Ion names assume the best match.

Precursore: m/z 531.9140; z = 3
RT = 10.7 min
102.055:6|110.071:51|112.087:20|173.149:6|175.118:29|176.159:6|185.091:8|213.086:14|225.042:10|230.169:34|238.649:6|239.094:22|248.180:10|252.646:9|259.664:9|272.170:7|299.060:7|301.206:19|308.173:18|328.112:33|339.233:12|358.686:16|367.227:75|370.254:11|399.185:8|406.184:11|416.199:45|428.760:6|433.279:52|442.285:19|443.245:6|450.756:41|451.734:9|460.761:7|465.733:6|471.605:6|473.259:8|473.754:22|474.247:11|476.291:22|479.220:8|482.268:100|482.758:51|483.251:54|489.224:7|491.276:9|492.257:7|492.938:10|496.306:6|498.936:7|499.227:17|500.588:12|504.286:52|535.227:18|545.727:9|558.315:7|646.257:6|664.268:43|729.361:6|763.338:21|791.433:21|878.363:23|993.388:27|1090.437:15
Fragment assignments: 175.118 is y1+ +R, 406.184 is y3+ +AC(cam), 535.227 is y4+ +E, 664.268 is y5+ +E, 763.338 is y6+ +V, 878.363 is y7+ +D, 993.388 is y8+ +D, 1090.437 is y9+ +P, 545.727 is y9++, 367.227 is b1+ +(tmt)-H, 504.286 is b2+ +H, 252.646 is b2++, 358.686 is b4++ +PD, 416.199 is b5++ +D, 465.733 is b6++ +V, 646.257 is y5-H2O+, 339.233 is a1+, 476.291 is a2+, 328.112 is int. PDD, 102.055 is Imm-E, 110.071 is Imm-H, 112.087 is Imm-R-NH3, 230.169 is whole tag
ID: (tmt)-HHPDDVEEAC(cam)R (high)
Formula: C62[13C]4H101N20[15N]O23S; Precursor error: -0.2 ppm; Matched intensity: 46%; Bond coverage: 9 of 10; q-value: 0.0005; Protein: Aldo-keto reductase family 1 member A1-A (akr1a1a, Q6AZW2); Residues: 85-95; Observed mass: 1592.720 Da; Order not fixed by the main ion series: A9-C10

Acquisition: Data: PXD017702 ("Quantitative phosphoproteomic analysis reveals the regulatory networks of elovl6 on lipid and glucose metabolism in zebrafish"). The material is from Danio rerio. The sample: material: liver; extract: IMAC phosphopeptide enrichment; tmt mix: wild type and elovl6 knockout livers. Enzyme used for proteolysis: trypsin. Data were collected with HCD fragmentation on Q Exactive Plus.